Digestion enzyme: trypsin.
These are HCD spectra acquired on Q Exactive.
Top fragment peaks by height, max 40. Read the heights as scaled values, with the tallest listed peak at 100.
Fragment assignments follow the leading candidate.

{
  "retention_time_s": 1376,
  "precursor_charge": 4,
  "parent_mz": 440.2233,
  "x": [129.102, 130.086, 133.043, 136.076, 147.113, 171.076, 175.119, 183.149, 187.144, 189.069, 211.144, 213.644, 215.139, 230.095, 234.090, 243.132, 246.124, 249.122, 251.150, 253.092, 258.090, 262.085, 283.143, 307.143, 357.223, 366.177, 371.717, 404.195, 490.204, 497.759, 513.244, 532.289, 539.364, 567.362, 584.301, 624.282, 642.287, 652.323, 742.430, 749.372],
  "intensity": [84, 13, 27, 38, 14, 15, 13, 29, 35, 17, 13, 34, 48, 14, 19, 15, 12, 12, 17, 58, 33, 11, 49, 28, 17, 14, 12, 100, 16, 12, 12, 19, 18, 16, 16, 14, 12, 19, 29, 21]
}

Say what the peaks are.
y3 = 404.195; y1-H2O = 129.102; y6 = 742.430; y2 = 307.143; a1 = 133.043; y4 = 532.289; a2 = 234.090; y1 = 147.113; int(LHD) = 366.177; y1-NH3 = 130.086; int(FLHD) = 513.244; y6²⁺ = 371.717; y8²⁺ = 497.759; b2 = 262.085

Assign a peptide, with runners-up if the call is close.
C[+57.0215]TLEFLHDPIKPC[+57.0215]K
Probability: 0.99

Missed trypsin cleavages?
Count: 0.

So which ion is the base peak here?
m/z 404.195 is assigned as y3, that is, the last 3 residues (PCK), charge 1+.

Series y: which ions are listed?
y1, y2, y3, y4, y6 and y8.